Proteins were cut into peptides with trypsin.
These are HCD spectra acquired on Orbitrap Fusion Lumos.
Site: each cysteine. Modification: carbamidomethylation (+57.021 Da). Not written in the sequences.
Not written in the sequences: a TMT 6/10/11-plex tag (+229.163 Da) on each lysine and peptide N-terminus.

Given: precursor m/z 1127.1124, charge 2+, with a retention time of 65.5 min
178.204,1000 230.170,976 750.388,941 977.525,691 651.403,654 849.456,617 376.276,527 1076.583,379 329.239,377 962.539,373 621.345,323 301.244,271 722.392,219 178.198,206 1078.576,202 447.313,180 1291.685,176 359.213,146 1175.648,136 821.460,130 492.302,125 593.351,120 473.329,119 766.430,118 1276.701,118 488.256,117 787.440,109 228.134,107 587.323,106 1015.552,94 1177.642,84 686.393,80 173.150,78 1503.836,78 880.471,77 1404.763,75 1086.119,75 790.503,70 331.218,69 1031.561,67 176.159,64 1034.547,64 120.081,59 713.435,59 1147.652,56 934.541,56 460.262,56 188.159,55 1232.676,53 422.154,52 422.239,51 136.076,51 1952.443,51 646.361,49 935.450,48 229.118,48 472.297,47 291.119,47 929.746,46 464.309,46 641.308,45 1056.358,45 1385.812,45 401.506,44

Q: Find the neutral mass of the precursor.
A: 2252.210 Da, the result of (m/z minus 1.00728) times 2.

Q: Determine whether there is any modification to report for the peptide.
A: Nope.

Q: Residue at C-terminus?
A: Lysine, written K.

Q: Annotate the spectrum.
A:
ion	m/z
y1 +K	376.276
y2 +A	447.313
y4 +GF	651.403
y5 +D	766.430
y6 +N	880.471
y7 +P	977.525
y8 +T	1078.576
y9 +V	1177.642
y10 +N	1291.685
y11 +L	1404.763
y12 +V	1503.836
b1 +V	329.239
b2 +Y	492.302
b3 +E	621.345
b4 +E	750.388
b5 +V	849.456
b6 +L	962.539
b7 +N	1076.583
b8 +V	1175.648
b9 +T	1276.701
a1	301.244
a2	464.309
a3	593.351
a4	722.392
a5	821.460
a6	934.541
a8	1147.652
int. LN	228.134
int. EV	229.118
int. YEE	422.154
imm. F	120.081
imm. Y	136.076
tag ion	230.170

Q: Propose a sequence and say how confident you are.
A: VYEEVLNVTPNDGFAK - very strong

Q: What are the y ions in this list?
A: y1, y2, y4, y5, y6, y7, y8, y9, y10, y11 and y12.